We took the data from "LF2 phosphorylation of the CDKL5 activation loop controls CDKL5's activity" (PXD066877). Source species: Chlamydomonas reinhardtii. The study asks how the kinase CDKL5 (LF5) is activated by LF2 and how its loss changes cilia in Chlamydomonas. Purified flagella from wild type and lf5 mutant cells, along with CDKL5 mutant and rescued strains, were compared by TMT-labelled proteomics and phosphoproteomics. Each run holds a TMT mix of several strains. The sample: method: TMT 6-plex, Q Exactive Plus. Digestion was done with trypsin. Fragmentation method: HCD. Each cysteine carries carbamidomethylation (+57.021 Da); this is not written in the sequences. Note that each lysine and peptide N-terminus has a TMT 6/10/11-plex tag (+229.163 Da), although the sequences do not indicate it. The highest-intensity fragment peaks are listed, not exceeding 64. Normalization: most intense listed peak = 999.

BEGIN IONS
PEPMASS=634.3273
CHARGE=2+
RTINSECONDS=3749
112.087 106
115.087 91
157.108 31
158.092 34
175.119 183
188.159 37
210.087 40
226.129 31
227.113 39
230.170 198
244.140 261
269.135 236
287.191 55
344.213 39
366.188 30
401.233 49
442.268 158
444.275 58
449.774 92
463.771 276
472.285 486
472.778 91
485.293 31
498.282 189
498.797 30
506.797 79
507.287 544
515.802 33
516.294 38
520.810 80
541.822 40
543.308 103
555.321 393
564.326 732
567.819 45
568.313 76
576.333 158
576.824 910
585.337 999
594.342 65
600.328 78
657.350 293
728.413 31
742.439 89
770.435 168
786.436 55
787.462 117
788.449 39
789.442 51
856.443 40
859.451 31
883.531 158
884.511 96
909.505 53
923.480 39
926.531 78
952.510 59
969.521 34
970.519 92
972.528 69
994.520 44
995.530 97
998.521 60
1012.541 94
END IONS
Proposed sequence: GGGAAGGLRS[Phospho]R
Estimated probability: 99%
Mods: phosphorylation on S10
Calculated mass: 1266.6397 Da
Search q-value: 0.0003
Taxon: Chlamydomonas reinhardtii
Residues whose order the peaks leave open: none
Peaks accounted for: 585.337 (p-H3PO4++); 657.350 (b7); 463.771 (b9++); 244.140 (y2-H3PO4); 230.170 (cleaved tag); 498.282 (b10-H3PO4++); 175.119 (y1); 770.435 (b8); 112.087 (imm R-NH3); 543.308 (b5); 742.439 (a8); 600.328 (b6); 926.531 (b9); 287.191 (b1); 909.505 (b9-NH3); 401.233 (b3); 344.213 (b2); 158.092 (y1-NH3); 157.108 (y1-H2O)